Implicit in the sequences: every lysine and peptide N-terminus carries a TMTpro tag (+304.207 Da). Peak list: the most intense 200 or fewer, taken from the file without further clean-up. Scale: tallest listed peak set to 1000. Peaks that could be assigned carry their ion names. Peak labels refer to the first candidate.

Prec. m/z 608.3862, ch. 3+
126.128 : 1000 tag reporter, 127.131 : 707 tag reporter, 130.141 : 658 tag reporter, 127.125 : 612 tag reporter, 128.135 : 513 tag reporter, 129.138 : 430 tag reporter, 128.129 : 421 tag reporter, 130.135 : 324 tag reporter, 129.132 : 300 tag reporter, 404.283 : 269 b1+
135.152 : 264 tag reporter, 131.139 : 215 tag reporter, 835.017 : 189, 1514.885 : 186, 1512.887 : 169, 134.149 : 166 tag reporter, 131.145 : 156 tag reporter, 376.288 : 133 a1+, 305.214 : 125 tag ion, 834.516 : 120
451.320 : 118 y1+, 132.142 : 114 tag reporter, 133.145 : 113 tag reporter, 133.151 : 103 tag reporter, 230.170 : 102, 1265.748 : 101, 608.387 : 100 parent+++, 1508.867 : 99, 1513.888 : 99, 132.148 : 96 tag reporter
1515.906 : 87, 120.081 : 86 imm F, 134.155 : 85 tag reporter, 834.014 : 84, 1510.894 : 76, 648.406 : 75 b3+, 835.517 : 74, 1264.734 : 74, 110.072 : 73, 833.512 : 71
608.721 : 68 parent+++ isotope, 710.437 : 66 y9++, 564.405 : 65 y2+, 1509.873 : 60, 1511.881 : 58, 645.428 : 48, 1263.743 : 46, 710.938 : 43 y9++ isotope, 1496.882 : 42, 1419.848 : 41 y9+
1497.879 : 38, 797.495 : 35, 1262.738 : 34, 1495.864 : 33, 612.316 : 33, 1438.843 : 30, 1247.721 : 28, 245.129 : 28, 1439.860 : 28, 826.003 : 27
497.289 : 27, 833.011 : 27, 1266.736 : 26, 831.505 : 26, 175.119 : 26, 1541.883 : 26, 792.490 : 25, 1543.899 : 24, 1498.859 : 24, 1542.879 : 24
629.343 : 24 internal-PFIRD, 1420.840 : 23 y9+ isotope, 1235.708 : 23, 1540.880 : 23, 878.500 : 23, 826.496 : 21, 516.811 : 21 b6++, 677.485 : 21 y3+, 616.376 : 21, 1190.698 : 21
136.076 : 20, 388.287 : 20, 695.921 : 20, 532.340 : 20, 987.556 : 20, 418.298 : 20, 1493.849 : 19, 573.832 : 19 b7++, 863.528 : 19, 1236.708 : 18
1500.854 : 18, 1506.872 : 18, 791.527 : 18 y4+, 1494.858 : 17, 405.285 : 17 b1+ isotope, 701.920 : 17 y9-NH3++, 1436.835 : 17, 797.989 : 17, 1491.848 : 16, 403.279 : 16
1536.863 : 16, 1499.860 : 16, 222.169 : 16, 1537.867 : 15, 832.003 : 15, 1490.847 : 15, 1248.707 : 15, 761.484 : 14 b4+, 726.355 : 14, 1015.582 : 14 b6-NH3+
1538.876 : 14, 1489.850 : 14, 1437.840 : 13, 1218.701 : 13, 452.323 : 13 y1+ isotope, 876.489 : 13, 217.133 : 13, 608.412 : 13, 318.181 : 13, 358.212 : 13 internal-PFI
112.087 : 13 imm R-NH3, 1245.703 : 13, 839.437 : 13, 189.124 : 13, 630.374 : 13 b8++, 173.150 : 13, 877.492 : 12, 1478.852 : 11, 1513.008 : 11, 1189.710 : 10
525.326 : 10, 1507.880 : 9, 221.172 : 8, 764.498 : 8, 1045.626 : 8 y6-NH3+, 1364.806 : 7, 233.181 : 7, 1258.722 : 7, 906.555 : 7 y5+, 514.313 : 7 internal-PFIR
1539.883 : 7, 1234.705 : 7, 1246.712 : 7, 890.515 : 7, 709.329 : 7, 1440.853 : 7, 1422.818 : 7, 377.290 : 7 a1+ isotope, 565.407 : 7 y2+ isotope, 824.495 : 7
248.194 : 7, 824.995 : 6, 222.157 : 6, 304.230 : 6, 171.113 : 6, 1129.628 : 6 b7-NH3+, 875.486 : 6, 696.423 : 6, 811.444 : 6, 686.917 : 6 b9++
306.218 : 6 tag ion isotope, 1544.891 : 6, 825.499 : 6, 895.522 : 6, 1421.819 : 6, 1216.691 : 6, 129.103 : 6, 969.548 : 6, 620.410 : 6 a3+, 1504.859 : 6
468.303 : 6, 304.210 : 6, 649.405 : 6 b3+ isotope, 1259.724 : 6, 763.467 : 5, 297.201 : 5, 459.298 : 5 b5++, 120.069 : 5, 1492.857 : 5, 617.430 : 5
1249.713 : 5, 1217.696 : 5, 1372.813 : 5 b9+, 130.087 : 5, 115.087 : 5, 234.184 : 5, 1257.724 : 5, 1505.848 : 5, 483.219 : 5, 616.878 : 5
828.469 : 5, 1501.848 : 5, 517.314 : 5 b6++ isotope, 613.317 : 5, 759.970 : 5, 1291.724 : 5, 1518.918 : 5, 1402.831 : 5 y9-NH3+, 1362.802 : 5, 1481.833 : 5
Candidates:
1. VPFIRDNLLK - very strong, 99%
Backbone bonds with an ion: 8 of 9
From protein: Ubiquinone biosynthesis O-methyltransferase, mitochondrial (Coq3, Q8BMS4)
Position in protein: 126-135
Species: Mus musculus
Order not shown by the fragments: P2-F3

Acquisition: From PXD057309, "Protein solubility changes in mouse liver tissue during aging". In terms of species, the sample is from Mus musculus. Recorded for this sample: run type: fraction series; material: liver; fraction: 15. Protease used: trypsin. The fragmentation method was HCD, and the measurements were made on Orbitrap Exploris 480.